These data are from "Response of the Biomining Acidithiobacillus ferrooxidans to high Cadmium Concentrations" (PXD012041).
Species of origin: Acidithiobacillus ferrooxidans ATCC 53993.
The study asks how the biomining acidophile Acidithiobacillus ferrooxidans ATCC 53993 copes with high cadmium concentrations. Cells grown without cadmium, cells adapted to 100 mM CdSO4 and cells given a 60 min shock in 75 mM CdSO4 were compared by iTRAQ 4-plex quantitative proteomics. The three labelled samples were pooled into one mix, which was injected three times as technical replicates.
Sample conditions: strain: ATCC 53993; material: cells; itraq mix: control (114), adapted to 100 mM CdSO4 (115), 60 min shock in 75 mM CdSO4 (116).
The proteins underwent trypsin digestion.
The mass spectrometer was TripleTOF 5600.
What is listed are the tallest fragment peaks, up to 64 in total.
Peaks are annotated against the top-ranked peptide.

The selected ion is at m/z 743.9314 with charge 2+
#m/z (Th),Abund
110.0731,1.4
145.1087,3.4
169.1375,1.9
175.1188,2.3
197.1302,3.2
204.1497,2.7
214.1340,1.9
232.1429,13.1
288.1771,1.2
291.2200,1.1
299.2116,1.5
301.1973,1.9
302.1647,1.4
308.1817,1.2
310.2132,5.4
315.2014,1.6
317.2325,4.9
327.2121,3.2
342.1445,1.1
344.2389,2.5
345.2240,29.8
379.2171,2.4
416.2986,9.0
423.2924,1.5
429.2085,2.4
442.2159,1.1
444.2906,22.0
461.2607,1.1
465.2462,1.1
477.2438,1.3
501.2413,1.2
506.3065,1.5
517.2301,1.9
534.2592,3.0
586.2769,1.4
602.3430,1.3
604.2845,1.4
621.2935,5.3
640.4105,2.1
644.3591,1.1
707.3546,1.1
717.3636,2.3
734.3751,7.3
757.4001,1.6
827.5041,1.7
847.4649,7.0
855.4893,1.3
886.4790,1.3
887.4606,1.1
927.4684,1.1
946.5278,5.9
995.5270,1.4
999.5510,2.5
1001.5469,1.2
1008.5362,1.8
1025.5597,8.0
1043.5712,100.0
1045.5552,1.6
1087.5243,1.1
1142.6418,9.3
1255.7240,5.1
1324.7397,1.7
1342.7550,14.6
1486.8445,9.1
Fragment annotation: 175.12 y1 | 477.24 y5 | 534.26 y6 | 621.29 y7 | 734.38 y8 | 847.46 y9 | 946.53 y10 | 1043.57 y11 | 1142.64 y12 | 1255.72 y13 | 232.14 b1 | 345.22 b2 | 444.29 b3 | 640.41 b5 | 517.23 y6-17 | 717.36 y8-17 | 1025.56 y11-18 | 327.21 b2-18 | 204.15 a1 | 317.23 a2 | 416.30 a3 | 310.21 internal-LVP | 423.29 internal-PVIL | 145.11 intact tag
Proposed sequence: [iTRAQ4plex]-SLVPVILSGGTGSR (confident, 99%)
PTMs: an iTRAQ 4-plex tag on the N-terminus
Calculated mass: 1485.8637 Da
Mass error: -10.4 ppm
Explained intensity: 76%
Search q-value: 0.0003
From protein: mannose-1-phosphate guanylyltransferase (DN052_11070, A0A2W1K2H7)
Taxon: Acidithiobacillus ferrooxidans
Order taken from the database: G10-S13